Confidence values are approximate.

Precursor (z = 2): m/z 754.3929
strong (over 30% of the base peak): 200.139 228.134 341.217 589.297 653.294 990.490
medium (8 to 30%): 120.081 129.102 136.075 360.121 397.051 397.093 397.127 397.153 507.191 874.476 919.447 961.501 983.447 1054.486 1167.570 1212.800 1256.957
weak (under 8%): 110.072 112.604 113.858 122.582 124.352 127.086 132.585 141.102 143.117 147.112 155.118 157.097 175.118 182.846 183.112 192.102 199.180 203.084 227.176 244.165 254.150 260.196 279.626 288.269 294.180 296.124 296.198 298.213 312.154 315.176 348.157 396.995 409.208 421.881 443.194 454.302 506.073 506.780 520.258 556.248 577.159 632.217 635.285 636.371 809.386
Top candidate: NILLASSGVPM[Oxidation]DFK, probability 99%
Modified residues: oxidation on M11; Elemental formula: C67H110N16O21S; Calculated monoisotopic mass: 1506.7752 Da; Intensity explained: 70%; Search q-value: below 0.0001; From protein: Ferritin (A0A3Q0KGW0); Organism: Schistosoma mansoni; Measured neutral mass: 1506.771 Da; Order not fixed by the main ion series: N1-I2, G8-V9
Fragment matches: {"120.081": "imm(F)", "129.102": "y1-H2O", "147.112": "y1", "157.097": "int(GV)", "199.180": "int(IL-CO)", "200.139": "a2", "227.176": "int(IL)", "228.134": "b2", "254.150": "int(GVP)", "294.180": "y2", "298.213": "int(LLA)", "341.217": "b3", "360.121": "int(PM[Oxidation]D)", "409.208": "y3", "454.302": "b4", "507.191": "int(PM[Oxidation]DF)", "556.248": "y4", "589.297": "y5-CH4SO", "635.285": "y5-H2O", "653.294": "y5", "809.386": "y7", "919.447": "y9-CH4SO", "983.447": "y9", "990.490": "y10-CH4SO", "1054.486": "y10", "1167.570": "y11"}

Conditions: Species: Schistosoma mansoni. Sample conditions: material: esophageal fragment of adult worm; time: adult, 45 days after mouse infection. The protease here was trypsin. Data were collected on Q Exactive HF.